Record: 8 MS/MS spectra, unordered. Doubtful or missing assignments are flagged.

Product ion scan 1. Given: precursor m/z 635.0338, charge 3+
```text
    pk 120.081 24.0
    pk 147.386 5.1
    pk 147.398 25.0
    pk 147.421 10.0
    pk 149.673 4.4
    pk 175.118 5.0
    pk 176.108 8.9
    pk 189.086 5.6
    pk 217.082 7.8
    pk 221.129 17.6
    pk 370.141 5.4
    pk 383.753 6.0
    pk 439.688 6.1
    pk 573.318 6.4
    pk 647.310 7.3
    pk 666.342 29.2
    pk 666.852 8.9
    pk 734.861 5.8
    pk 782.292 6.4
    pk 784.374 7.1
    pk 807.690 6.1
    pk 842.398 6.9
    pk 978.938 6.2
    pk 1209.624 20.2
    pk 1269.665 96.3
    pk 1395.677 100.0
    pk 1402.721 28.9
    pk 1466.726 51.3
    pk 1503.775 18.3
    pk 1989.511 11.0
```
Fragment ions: none
Top candidate: no reliable match
Observed mass: 1902.080 Da

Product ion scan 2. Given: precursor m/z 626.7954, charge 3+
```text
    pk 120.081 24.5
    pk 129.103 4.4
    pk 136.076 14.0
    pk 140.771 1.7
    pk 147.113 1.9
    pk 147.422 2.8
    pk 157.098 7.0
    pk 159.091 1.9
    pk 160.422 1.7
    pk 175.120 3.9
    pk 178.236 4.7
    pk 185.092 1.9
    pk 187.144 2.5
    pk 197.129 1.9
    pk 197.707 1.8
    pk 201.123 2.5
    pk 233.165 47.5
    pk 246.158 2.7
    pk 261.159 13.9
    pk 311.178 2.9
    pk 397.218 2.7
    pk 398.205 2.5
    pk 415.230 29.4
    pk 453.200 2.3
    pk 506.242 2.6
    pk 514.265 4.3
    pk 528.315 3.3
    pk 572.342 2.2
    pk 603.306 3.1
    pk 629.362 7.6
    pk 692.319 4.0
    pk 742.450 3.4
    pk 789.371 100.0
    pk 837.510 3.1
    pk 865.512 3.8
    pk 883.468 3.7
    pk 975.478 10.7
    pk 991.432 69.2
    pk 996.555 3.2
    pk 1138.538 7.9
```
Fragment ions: none
Top candidate: no confident match
Observed mass: 1877.364 Da

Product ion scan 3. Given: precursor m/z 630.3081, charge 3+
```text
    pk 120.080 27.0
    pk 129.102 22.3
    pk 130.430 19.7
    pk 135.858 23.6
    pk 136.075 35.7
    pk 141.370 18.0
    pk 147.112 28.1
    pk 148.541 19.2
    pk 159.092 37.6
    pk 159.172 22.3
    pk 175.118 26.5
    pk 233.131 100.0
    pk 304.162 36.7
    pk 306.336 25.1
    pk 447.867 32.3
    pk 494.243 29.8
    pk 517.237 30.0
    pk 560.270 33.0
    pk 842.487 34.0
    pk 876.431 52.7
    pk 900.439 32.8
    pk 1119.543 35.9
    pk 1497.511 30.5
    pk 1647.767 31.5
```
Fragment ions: none
Top candidate: no peptide assigned
Observed mass: 1887.902 Da

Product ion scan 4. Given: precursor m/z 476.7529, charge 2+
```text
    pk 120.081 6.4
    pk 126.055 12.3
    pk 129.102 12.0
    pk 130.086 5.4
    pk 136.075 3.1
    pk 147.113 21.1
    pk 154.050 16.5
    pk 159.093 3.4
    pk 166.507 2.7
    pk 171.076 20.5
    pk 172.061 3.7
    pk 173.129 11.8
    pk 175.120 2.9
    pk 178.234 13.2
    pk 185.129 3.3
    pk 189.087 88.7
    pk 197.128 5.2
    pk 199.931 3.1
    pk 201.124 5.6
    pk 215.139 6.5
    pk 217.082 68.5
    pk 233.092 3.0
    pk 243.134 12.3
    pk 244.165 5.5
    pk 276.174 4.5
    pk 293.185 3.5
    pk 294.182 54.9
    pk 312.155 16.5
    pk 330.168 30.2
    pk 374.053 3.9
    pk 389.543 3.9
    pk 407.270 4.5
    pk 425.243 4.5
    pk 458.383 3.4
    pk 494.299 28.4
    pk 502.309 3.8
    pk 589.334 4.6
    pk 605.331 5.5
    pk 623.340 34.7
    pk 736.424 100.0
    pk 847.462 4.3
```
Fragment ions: 147.113 (y1) | 294.182 (y2) | 407.270 (y3) | 494.299 (y4) | 623.340 (y5) | 736.424 (y6) | 217.082 (b2) | 330.168 (b3) | 129.102 (y1-H2O) | 130.086 (y1-NH3) | 276.174 (y2-H2O) | 605.331 (y5-H2O) | 847.462 (y7-H2O) | 312.155 (b3-H2O) | 189.087 (a2) | 173.129 (int SI-CO) | 201.124 (int SI) | 215.139 (int EL-CO) | 243.134 (int EL) | 120.081 (immonium F)
Top candidate: SELESIFK
Estimated probability: 0.95
Theoretical neutral mass: 951.4913 Da
Backbone bonds with an ion: 6 of 7
Protein's organism: Trichoplusia ni
Observed mass: 951.491 Da
Order not fixed by the main ion series: S1-E2

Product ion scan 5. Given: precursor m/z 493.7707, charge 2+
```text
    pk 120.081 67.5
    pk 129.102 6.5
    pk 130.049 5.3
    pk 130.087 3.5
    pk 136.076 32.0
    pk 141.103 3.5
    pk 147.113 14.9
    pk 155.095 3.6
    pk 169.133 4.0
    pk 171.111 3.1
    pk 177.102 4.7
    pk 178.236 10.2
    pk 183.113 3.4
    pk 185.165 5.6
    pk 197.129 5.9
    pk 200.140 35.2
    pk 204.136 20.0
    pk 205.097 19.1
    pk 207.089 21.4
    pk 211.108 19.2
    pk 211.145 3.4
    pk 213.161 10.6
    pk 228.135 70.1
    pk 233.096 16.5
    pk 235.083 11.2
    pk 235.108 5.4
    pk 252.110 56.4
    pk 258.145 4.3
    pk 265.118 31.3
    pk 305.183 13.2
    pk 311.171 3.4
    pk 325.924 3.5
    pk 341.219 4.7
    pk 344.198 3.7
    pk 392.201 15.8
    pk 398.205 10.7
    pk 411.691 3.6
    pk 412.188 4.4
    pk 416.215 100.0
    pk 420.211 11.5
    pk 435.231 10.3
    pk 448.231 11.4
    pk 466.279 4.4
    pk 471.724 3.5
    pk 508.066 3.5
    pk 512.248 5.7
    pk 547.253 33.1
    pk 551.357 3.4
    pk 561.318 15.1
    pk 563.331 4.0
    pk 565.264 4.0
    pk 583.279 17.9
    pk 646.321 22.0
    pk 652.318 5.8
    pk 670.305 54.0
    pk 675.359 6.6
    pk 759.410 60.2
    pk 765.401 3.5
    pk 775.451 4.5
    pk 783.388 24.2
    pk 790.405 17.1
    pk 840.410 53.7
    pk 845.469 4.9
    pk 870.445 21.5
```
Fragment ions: 147.113 (y1) | 204.136 (y2) | 416.215 (y4) | 547.253 (y5) | 646.321 (y6) | 759.410 (y7) | 228.135 (b2) | 341.219 (b3) | 129.102 (y1-H2O) | 130.087 (y1-NH3) | 398.205 (y4-H2O) | 870.445 (y8-NH3) | 435.231 (y8-H2O++) | 211.108 (b2-NH3) | 765.401 (b7-H2O) | 200.140 (a2) | 185.165 (int IV-CO) | 213.161 (int IV) | 344.198 (int IVM)
Top candidate: VQIVMPDGK
Estimated probability: 0.95
Theoretical neutral mass: 985.5267 Da
Backbone bonds with an ion: 6 of 8
Observed mass: 985.527 Da
Order not fixed by the main ion series: V1-Q2, P6-D7

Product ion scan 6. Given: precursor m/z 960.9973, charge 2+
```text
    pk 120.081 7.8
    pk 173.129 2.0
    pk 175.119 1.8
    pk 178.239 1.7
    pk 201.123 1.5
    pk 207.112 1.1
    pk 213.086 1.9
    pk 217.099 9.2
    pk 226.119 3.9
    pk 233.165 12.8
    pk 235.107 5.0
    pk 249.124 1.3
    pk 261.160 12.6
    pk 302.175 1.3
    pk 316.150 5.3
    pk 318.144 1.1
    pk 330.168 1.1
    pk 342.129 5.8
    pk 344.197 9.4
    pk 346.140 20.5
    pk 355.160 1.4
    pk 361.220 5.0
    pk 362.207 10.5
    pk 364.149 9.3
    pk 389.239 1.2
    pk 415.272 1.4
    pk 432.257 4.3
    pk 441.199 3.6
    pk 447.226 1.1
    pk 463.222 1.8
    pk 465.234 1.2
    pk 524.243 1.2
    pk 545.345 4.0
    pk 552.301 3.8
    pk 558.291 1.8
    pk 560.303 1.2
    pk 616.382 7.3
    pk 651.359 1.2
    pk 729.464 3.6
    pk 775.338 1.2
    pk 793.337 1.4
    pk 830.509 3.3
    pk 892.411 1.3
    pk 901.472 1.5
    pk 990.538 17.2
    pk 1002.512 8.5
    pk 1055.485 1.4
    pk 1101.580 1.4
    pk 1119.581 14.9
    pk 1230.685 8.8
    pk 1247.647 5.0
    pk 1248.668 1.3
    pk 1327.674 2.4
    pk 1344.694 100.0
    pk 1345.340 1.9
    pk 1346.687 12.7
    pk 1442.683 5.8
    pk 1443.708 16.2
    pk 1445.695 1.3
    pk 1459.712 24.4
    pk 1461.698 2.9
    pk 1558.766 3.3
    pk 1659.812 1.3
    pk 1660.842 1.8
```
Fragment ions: none
Top candidate: not identified
Observed mass: 1919.980 Da

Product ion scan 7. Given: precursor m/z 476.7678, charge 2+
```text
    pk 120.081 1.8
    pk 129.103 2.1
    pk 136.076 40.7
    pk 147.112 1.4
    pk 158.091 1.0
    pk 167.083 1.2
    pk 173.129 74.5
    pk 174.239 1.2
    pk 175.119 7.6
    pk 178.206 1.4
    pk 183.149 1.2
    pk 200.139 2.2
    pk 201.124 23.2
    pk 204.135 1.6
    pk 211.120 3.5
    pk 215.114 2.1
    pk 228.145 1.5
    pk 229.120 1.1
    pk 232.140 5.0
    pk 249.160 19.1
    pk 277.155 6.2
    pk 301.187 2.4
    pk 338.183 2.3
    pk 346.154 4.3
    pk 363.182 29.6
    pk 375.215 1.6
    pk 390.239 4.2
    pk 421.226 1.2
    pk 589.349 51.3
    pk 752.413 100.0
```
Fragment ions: 175.119 (y1) | 232.140 (y2) | 363.182 (y3) | 589.349 (y5) | 752.413 (y6) | 201.124 (b2) | 158.091 (y1-NH3) | 215.114 (y2-NH3) | 346.154 (y3-NH3) | 173.129 (a2) | 249.160 (int LY-CO) | 277.155 (int LY) | 390.239 (int LYI) | 136.076 (immonium Y)
Top candidate: SLYILMGR
Estimated probability: 0.85
Could also be: anything else (prob. 0.15)
Theoretical neutral mass: 951.5212 Da
Backbone bonds with an ion: 5 of 7
Observed mass: 951.521 Da
Order not fixed by the main ion series: S1-L2

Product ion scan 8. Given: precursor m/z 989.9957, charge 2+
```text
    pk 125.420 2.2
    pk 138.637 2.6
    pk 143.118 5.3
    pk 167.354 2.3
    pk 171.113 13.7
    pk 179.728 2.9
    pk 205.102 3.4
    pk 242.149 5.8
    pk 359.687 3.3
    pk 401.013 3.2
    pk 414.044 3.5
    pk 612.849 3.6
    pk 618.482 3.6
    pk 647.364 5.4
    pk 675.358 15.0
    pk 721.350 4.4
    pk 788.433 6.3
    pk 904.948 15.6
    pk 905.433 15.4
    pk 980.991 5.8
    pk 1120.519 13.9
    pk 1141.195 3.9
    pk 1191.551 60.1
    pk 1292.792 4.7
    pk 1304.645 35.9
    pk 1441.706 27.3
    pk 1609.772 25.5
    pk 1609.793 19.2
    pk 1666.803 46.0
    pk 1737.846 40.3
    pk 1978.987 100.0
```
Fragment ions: none
Top candidate: no reliable match
Observed mass: 1977.977 Da

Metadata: The study covers Spodoptera frugiperda and Trichoplusia ni. Digestion of the proteins employed trypsin. Note that fragments of known charge are reported as if singly charged.